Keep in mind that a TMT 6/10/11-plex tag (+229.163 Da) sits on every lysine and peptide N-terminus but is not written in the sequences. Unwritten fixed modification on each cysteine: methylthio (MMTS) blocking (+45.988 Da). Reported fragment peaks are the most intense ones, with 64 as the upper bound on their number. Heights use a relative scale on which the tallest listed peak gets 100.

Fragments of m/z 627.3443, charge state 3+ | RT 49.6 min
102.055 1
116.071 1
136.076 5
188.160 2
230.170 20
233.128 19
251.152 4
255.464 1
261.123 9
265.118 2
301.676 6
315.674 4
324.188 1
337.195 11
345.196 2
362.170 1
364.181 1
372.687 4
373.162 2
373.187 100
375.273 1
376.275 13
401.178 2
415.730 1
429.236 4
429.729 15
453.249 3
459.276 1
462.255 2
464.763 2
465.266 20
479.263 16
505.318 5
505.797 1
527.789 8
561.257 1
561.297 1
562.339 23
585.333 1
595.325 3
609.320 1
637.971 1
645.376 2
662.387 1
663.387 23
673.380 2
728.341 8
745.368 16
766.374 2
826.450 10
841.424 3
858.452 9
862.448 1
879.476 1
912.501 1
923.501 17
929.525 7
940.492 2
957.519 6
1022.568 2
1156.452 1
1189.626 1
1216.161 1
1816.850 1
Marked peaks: 376.28: y1 +K, 505.32: y2 +E, 562.34: y3 +G, 663.39: y4 +T, 826.45: y5 +Y, 923.50: y6 +P, 462.26: y6²⁺, 1022.57: y7 +V, 345.20: b1 +D, 251.15: b2²⁺ +R, 315.67: b3²⁺ +E, 745.37: b4 +D, 373.19: b4²⁺, 858.45: b5 +L, 429.73: b5²⁺, 957.52: b6 +V, 479.26: b6²⁺, 527.79: b7²⁺ +P, 609.32: b8²⁺ +Y, 645.38: y4-H2O, 453.25: y6-H2O²⁺, 728.34: b4-NH3, 364.18: b4-H2O²⁺, 841.42: b5-NH3, 940.49: b6-NH3, 929.53: a6, 233.13: int(PY-CO), 261.12: int(PY), 265.12: int(YT), 362.17: int(PYT), 401.18: int(RED), 102.06: imm. E, 136.08: imm. Y, 230.17: tag ion
Candidate: DREDLVPYTGEK
Probability: 0.99
Other contenders: none
Formula: C77[13C]8H136N18[15N]2O27 | Error: +0.9 ppm | Cleavages seen: 11 of 11 | Source protein: Tropomodulin 1 (TMOD1, G1T676) | Taxon: Oryctolagus cuniculus | Observed mass: 1879.011 Da | Residues the ladder does not order: none

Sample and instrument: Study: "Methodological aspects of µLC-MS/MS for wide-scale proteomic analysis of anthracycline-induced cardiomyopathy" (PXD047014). Sample: Oryctolagus cuniculus. The sample: strain: New Zealand White; material: left ventricular myocardium; tmt channels: daunorubicin-treated and saline control, 3 animals each. The sample was digested using trypsin. Spectra from Q Exactive, fragmentation method HCD.